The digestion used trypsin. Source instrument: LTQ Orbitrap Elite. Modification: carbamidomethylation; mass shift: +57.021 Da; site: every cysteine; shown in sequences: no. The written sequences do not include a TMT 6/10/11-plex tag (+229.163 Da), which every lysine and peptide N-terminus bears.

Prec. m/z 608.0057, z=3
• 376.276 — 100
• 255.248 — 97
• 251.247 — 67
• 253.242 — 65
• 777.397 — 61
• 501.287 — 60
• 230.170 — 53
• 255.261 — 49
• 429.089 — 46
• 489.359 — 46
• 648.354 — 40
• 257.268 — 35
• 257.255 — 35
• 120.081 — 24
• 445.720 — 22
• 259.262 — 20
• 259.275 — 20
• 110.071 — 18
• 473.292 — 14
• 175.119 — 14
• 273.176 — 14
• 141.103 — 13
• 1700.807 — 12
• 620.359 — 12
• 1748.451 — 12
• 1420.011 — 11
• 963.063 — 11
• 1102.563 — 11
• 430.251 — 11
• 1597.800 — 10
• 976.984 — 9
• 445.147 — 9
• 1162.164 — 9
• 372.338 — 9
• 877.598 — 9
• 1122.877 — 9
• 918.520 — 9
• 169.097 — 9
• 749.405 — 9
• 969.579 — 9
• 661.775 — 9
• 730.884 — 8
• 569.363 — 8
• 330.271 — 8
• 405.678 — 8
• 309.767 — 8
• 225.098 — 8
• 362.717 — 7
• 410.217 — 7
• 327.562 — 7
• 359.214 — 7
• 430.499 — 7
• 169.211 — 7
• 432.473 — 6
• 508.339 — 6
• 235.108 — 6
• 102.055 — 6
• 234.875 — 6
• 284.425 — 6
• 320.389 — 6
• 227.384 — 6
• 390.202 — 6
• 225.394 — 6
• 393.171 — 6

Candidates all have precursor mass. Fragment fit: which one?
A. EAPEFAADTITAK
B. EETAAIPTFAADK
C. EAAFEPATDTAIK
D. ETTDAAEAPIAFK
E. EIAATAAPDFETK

C, peptide EAAFEPATDTAIK. Matches (b and y ions) = 4 for A, 2 for B, 7 for C, 2 for D and 2 for E.

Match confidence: 99%
Peak identities: 102.055 imm(E) | 120.081 imm(F) | 230.170 cleaved tag | 359.214 b1 | 376.276 y1 | 430.251 b2 | 473.292 a3 | 489.359 y2 | 501.287 b3 | 620.359 a4 | 648.354 b4 | 749.405 a5 | 777.397 b5